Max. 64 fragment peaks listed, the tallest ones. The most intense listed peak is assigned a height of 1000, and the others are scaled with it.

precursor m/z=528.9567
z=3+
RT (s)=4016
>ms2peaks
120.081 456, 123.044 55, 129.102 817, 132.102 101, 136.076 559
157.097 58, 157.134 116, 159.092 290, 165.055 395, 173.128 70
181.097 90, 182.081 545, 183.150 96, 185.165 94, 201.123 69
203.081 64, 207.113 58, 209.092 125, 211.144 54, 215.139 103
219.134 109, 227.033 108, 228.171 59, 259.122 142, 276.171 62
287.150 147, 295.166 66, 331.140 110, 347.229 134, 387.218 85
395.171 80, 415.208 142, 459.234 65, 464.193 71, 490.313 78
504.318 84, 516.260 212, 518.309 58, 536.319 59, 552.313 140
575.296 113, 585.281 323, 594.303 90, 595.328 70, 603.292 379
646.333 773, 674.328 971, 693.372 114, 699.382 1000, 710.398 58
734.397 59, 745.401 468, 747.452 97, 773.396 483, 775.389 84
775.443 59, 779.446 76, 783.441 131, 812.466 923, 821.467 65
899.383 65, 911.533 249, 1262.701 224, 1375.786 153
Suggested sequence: RMVESAVIFRTLY
Assignment confidence: 99%
Share of listed intensity explained: 60% | Cleavages seen: 10 of 12 | Residues the ladder does not order: R1-V3
Annotated peaks: 182.08: y1, 295.17: y2, 552.31: y4, 699.38: y5, 812.47: y6, 911.53: y7, 387.22: b3, 516.26: b4, 603.29: b5, 674.33: b6, 773.40: b7, 595.33: b10++, 585.28: b5-H2O, 575.30: a5, 646.33: a6, 745.40: a7, 215.14: int TL, 518.31: int IFRT, 120.08: imm. F, 136.08: imm. Y

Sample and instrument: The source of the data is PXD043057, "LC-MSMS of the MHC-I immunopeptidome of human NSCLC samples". The sample derives from Homo sapiens. Experimental condition: material: lung tumor tissue; clinical group: non-small cell lung carcinoma; extract: MHC class I immunoprecipitation (W6/32), eluted peptides. Enzyme field: none; sample not digested. Run on orbitrap.